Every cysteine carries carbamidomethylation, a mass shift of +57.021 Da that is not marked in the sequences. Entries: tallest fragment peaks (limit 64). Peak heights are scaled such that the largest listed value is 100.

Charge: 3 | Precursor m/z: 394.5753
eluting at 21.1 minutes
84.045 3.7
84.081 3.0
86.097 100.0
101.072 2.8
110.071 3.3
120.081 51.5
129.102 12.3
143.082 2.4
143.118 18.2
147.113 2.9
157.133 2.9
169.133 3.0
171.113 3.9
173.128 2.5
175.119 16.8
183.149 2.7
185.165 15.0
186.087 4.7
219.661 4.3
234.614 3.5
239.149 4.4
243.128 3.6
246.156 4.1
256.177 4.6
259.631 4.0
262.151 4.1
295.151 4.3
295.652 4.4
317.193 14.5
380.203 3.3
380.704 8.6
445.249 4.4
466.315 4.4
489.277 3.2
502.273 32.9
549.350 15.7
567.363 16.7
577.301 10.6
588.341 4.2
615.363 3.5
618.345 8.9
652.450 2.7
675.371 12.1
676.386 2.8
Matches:
1. VRPLTLGQAAR - very strong, 99%
Explained intensity: 71%
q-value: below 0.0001
Protein match: tRNA uridine 5-carboxymethylaminomethyl modification enzyme MnmG (mnmG, B8GW33)
Protein positions: 586-596
Species: Caulobacter vibrioides
Precursor neutral mass: 1180.704 Da
Order not shown by the fragments: V1-R2, P3-L4
Fragment annotation:
84.045 3.7 [Q-NH3 immonium]
84.081 3.0 [none]
86.097 100.0 [L/I immonium]
101.072 2.8 [Q immonium]
110.071 3.3 [none]
120.081 51.5 [b2-NH3 2+]
129.102 12.3 [none]
143.082 2.4 [internal AA]
143.118 18.2 [internal LG-CO]
147.113 2.9 [none]
157.133 2.9 [none]
169.133 3.0 [none]
171.113 3.9 [internal LG]
173.128 2.5 [none]
175.119 16.8 [y1]
183.149 2.7 [none]
185.165 15.0 [none]
186.087 4.7 [internal GQ]
219.661 4.3 [none]
234.614 3.5 [none]
239.149 4.4 [b2-NH3]
243.128 3.6 [y5-NH3 2+]
246.156 4.1 [y2]
256.177 4.6 [b2]
259.631 4.0 [none]
262.151 4.1 [none]
295.151 4.3 [none]
295.652 4.4 [none]
317.193 14.5 [y3]
380.203 3.3 [none]
380.704 8.6 [none]
445.249 4.4 [y4]
466.315 4.4 [b4]
489.277 3.2 [none]
502.273 32.9 [y5]
549.350 15.7 [b5-H2O]
567.363 16.7 [b5]
577.301 10.6 [none]
588.341 4.2 [none]
615.363 3.5 [y6]
618.345 8.9 [none]
652.450 2.7 [none]
675.371 12.1 [none]
676.386 2.8 [none]

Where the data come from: Sample origin: Caulobacter vibrioides. Conditions of this sample: strain: NA1000 derivative; material: cells; extract: anti-FLAG co-immunoprecipitation after formaldehyde crosslinking. Peptides were generated by digestion with trypsin. Acquisition: HCD on Q Exactive Plus.